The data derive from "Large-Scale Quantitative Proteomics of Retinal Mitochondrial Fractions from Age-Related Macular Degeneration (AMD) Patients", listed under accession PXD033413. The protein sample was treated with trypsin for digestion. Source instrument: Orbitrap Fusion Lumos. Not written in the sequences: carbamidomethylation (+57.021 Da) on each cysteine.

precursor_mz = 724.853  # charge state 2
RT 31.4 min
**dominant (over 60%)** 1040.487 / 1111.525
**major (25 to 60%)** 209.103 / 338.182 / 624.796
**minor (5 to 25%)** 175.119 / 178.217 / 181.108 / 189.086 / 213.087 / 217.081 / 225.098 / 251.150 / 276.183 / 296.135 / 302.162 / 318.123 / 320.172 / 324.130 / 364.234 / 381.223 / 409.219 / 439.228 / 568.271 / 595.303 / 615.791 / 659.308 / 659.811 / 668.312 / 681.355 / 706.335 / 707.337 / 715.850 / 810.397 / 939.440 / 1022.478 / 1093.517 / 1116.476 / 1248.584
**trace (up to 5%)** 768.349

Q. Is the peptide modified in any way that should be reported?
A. No.

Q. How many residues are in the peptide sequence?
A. Peptide length = 12 residues.

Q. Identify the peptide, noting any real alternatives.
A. ISHATEELETYR (firm, 99%)

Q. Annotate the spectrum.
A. y1 = 175.119, y3 = 439.228, y4 = 568.271, y5 = 681.355, y6 = 810.397, y7 = 939.440, y8 = 1040.487, y10 = 1248.584, y10^2 = 624.796, y11^2 = 668.312, b3 = 338.182, b4 = 409.219, b7 = 768.349, b10 = 1111.525, y8-H2O = 1022.478, y10-H2O^2 = 615.791, y11-H2O^2 = 659.308, b3-H2O = 320.172, b10-H2O = 1093.517, a4 = 381.223, prec-H2O^2 = 715.850, internal HA-CO = 181.108, internal HA = 209.103, internal SH = 225.098, internal SHA = 296.135, y11-H2O^2 iso1 = 659.811

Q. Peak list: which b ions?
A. b3, b4, b7 and b10.

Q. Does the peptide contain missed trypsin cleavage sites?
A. No missed cleavages.

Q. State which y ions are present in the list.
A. y1, y3, y4, y5, y6, y7, y8, y10 and y11.